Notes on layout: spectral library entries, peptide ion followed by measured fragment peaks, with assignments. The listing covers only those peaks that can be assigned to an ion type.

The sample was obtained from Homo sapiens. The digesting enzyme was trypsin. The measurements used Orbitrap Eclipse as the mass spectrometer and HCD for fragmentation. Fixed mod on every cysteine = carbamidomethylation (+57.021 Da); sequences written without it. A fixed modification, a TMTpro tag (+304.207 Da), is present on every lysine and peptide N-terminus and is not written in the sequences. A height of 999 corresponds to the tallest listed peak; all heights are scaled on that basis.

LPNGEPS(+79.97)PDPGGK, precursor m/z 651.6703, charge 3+
155.081, 42 (internal PG)
185.092, 28 (internal PD-CO)
212.103, 52 (internal PN)
213.087, 45 (internal PD)
265.058, 115 (internal PS(+79.97))
269.124, 34 (internal PNG)
305.214, 149 (tag ion)
331.711, 999 (y(4)^2)
390.303, 223 (a(1))
398.166, 56 (internal PNGE)
418.298, 888 (b(1))
437.751, 28 (y(6)^2)
451.320, 105 (y(1))
477.137, 107 (internal PS(+79.97)PD)
508.341, 222 (y(2))
520.788, 41 (y(8)-H3PO4^2)
565.362, 494 (y(3))
569.776, 19 (y(8)^2)
629.393, 69 (b(3))
644.404, 17 (y(4)-H2O)
662.414, 916 (y(4))
686.414, 117 (b(4))
777.441, 124 (y(5))
787.462, 141 (a(5))
798.430, 48 (b(5)-NH3)
815.456, 409 (b(5))
874.493, 40 (y(6))
981.529, 34 (b(7)-H3PO4)
Estimated confidence: 99%

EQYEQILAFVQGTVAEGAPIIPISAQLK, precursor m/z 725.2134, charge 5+
120.081, 101 (F immonium)
136.075, 287 (Y immonium)
159.076, 52 (internal GT)
183.149, 593 (internal PI-CO)
201.086, 59 (internal AE)
211.144, 498 (internal PI)
214.154, 48 (internal QI-CO)
219.112, 43 (internal AF)
228.134, 49 (internal VQ)
240.097, 89 (internal EQ-H2O)
242.149, 43 (internal QI)
258.108, 168 (internal EQ)
269.124, 86 (internal QGT-H2O)
280.165, 108 (internal PIS-H2O)
287.134, 52 (internal QGT)
293.113, 94 (internal YE)
298.176, 130 (internal PIS)
305.214, 81 (tag ion)
324.227, 146 (internal PII)
332.196, 45 (internal LAF)
339.202, 65 (internal GAPI)
369.213, 69 (internal PISA)
421.171, 53 (internal QYE)
434.256, 188 (b(1))
451.319, 999 (y(1))
497.271, 130 (internal PISAQ)
530.837, 179 (y(7)^2)
562.315, 650 (b(2))
564.403, 586 (y(2))
587.379, 44 (y(8)^2)
610.354, 59 (internal PISAQL)
675.435, 113 (y(3)-NH3)
692.460, 191 (y(3))
697.383, 105 (a(3))
763.498, 136 (y(4))
850.529, 271 (y(5))
854.419, 412 (b(4))
954.482, 50 (a(5))
963.613, 47 (y(6))
982.477, 912 (b(5))
1060.665, 489 (y(7))
1095.560, 286 (b(6))
1208.643, 99 (b(7))
1279.680, 98 (b(8))
Estimated confidence: 99%

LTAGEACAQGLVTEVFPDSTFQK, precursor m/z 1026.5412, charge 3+
120.080, 352 (F immonium)
257.124, 141 (internal AQG)
300.118, 171 (internal PDS)
305.214, 310 (tag ion)
330.165, 199 (internal VTE)
360.132, 209 (internal CAQ)
418.298, 542 (b(1))
451.320, 979 (y(1))
519.346, 290 (b(2))
579.378, 344 (y(2))
590.383, 452 (b(3))
647.404, 441 (b(4))
726.446, 315 (y(3))
776.447, 904 (b(5))
827.495, 165 (y(4))
847.483, 999 (b(6))
914.525, 156 (y(5))
1007.512, 551 (b(7))
1078.551, 446 (b(8))
1126.604, 874 (y(7))
1206.604, 289 (b(9))
1263.629, 403 (b(10))
1273.679, 154 (y(8))
1274.673, 199 (y(8)+i)
1376.712, 199 (b(11))
Estimated confidence: 99%